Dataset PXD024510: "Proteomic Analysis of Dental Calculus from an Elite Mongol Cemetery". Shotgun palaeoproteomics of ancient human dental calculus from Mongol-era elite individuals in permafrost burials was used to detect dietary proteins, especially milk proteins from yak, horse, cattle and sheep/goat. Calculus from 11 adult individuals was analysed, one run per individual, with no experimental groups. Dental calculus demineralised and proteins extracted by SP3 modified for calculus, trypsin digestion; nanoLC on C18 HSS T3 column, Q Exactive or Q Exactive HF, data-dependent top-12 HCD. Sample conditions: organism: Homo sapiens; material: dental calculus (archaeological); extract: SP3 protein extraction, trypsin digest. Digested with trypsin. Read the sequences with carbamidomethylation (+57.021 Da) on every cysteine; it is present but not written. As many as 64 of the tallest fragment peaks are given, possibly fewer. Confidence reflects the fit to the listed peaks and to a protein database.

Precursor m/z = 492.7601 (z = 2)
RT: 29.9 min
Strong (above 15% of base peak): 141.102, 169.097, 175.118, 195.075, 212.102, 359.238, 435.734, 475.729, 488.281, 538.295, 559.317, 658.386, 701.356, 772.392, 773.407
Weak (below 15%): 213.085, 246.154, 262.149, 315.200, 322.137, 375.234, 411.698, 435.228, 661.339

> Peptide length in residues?
Residue count: 9.

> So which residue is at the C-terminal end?
R, that is, arginine.

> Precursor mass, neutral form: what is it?
983.506 Da, which is the difference m/z − 1.00728 multiplied by 2.

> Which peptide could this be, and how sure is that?
1. NPDVAELAR, 0.99

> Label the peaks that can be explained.
y5 559.317
b2 212.102
y7 773.407
y4 488.281
y6 658.386
y1 175.118
y8++ 435.734
y3 359.238
b2-NH3 195.075
y2 246.154
int. PD 213.085

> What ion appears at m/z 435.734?
m/z 435.734 is due to y8++, that is, the last 8 residues (PDVAELAR), charge 2+.